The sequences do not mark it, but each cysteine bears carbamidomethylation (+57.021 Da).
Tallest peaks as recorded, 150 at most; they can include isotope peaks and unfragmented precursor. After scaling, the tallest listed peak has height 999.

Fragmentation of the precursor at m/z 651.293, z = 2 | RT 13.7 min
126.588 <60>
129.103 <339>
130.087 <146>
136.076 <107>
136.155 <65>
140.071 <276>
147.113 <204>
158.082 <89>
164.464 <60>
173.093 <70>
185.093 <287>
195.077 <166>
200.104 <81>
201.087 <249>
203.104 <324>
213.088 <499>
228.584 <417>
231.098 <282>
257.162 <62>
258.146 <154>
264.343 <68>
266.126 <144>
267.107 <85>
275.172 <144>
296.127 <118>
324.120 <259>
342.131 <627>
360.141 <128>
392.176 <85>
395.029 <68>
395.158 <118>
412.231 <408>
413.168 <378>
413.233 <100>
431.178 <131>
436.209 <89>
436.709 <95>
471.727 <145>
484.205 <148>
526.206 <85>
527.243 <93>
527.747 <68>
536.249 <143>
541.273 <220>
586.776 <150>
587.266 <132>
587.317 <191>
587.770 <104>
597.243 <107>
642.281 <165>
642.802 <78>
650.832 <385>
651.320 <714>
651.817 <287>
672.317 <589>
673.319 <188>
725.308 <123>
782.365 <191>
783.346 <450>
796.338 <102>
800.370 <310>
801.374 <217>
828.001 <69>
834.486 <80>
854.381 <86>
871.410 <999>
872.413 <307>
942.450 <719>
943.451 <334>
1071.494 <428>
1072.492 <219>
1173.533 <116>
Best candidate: ETEAAQMEHQK [0.99]
Modified residues: none
Formula: C52H84N16O21S
Calculated mass: 1300.5718 Da
Share of listed intensity explained: 69%
Source protein: CDK5 regulatory subunit-associated protein 2 (CDK5RAP2, Q96SN8)
Taxon: Homo sapiens
Measured neutral mass: 1300.571 Da
Order not shown by the fragments: none
Peak labels: y7 871.410, y8 942.450, b3-H2O 342.131, y5 672.317, b2-H2O 213.088, y6-NH3 783.346, y9 1071.494, y3 412.231, b4-H2O 413.168, y1-H2O 129.103, y8 isotope 943.451, a2 203.104, y6 800.370, y7 isotope 872.413, b2 231.098, EA internal 201.087, y4 541.273, y9 isotope 1072.492, y6 isotope 801.374, y1 147.113, y6-H2O 782.365, y5 isotope 673.319, y2-NH3 258.146, y10++ 586.776, b5-H2O 484.205, y1-NH3 130.087, y8++ 471.727, HQ internal 266.126, y2 275.172, y9++ 536.249, b4 431.178, b3 360.141, y3 isotope 413.233, y7++ isotope 436.709, y9-H2O++ 527.243, y7++ 436.209, y7-NH3 854.381, y6-NH3++ 392.176, QMEH internal 526.206, EH internal 267.107, AQ internal 200.104, EA-CO internal 173.093, y9-H2O++ isotope 527.747, y2-H2O 257.162

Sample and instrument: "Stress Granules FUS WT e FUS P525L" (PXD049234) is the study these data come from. Organism of origin: Homo sapiens. Sample conditions: material: stress granule immunoprecipitate; genotype: FUS P525L; treatment: anti-GFP pull-down (GFP-G3BP1); stress: sodium arsenite 0.5 mM. The peptides result from digestion with trypsin. The spectra come from Orbitrap Exploris 480, and fragmentation was by HCD.